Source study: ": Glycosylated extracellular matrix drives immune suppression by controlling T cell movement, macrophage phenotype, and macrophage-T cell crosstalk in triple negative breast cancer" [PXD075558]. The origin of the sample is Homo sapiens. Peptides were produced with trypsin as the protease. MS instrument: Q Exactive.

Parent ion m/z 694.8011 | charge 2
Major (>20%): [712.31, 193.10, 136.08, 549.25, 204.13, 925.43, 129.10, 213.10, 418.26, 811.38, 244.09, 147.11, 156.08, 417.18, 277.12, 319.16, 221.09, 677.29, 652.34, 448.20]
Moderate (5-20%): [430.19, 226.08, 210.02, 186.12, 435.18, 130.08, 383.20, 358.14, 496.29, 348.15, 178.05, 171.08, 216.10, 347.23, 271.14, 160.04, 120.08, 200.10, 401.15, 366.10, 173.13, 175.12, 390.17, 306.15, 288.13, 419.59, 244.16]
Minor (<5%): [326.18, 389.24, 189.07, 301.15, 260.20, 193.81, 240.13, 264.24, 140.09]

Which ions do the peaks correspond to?
129.10 (y1-H2O) | 130.08 (y1-NH3) | 136.08 (Y immonium) | 147.11 (y1) | 186.12 (y2-H2O) | 193.10 (a2) | 204.13 (y2) | 216.10 (internal NE-CO) | 221.09 (b2) | 226.08 (internal NE-H2O) | 244.09 (internal NE) | 301.15 (y3-H2O) | 319.16 (y3) | 358.14 (internal NEN) | 430.19 (y4-H2O) | 448.20 (y4) | 549.25 (y5) | 677.29 (b6) | 712.31 (y6) | 811.38 (y7) | 925.43 (y8)

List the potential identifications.
1. GYNENVYTEDGK 0.99